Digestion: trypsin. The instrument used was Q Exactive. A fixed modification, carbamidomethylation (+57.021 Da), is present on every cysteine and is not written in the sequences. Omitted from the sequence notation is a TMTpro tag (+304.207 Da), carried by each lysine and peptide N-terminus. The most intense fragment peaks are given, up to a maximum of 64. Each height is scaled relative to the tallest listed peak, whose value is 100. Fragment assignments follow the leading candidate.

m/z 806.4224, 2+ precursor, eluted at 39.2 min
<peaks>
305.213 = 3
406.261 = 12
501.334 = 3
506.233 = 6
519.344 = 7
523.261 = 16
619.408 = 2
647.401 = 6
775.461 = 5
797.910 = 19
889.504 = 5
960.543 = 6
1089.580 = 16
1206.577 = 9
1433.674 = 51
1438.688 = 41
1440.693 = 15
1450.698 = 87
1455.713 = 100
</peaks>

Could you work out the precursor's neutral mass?
Multiplying (m/z − 1.00728) by 2 gives a neutral mass of 1610.830 Da.

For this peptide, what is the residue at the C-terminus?
N, that is, asparagine.

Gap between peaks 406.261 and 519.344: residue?
Observed difference: 113.083. Matching residue: leucine or isoleucine (L/I). Residue mass: 113.084.

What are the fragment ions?
523.26 → y4+
1206.58 → y10+
406.26 → b1+
519.34 → b2+
647.40 → b3+
775.46 → b4+
889.50 → b5+
960.54 → b6+
1089.58 → b7+
506.23 → y4-NH3+
501.33 → b2-H2O+
619.41 → a3+
797.91 → parent-NH3++
305.21 → intact tag

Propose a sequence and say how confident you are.
TLQQNAESRFN
Est. probability: 99%

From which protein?
BAG family molecular chaperone regulator 2 (BAG2, O95816), residues 201 to 211.